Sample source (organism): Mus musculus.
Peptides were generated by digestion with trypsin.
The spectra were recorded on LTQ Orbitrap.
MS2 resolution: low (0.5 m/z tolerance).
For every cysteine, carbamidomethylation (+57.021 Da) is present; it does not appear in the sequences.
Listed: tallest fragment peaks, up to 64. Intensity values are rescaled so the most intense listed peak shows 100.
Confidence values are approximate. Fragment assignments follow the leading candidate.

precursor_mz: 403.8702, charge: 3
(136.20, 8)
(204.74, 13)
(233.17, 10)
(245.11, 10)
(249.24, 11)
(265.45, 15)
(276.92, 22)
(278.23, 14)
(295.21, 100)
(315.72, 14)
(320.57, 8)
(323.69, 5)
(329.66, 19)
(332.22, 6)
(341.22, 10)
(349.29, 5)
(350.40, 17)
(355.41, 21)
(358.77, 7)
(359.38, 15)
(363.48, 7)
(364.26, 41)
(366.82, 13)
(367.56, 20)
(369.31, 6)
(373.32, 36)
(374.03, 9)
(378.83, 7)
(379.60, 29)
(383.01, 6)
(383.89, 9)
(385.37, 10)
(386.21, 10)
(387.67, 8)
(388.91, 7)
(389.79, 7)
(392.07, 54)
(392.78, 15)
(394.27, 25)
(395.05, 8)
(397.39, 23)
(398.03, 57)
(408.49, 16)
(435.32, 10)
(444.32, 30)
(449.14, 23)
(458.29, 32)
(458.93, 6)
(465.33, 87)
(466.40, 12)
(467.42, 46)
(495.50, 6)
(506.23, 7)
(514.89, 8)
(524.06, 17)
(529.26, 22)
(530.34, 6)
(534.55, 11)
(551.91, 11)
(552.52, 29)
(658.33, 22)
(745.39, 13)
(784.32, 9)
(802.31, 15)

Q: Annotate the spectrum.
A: 295.21 y_2 | 465.33 y_4 | 398.03 prec-H2O+++ | 467.42 y_8++ | 364.26 b_6-H2O++ | 373.32 b_6++ | 458.29 b_8++ | 529.26 b_4 | 276.92 y_5++ | 658.33 b_5 | 329.66 b_5++ | 524.06 y_9++ | 392.78 b_7-H2O++ | 265.45 b_4++ | 802.31 b_7 | 278.23 y_2-NH3 | 204.74 y_3++ | 745.39 b_6 | 466.40 y_4 13C | 249.24 a_2 | 233.17 y_4++ | 341.22 y_6++ | 784.32 b_7-H2O | 136.20 imm Y | 389.79 y_7-H2O++ | 506.23 b_9-H2O++ | 530.34 b_4 13C | 332.22 y_6-H2O++

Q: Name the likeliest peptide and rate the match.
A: YLHDESGLNR(+6) (near certain, 99%)

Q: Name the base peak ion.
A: For m/z 295.21, the assignment is y_2: the last 2 residues (NR), charge 1+.

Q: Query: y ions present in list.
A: y2, y3, y4, y5, y6, y8 and y9.

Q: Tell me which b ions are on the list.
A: b4, b5, b6, b7 and b8.

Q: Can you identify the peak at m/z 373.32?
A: mz=373.32; ion=b_6++; description=the first 6 residues (YLHDES), charge 2+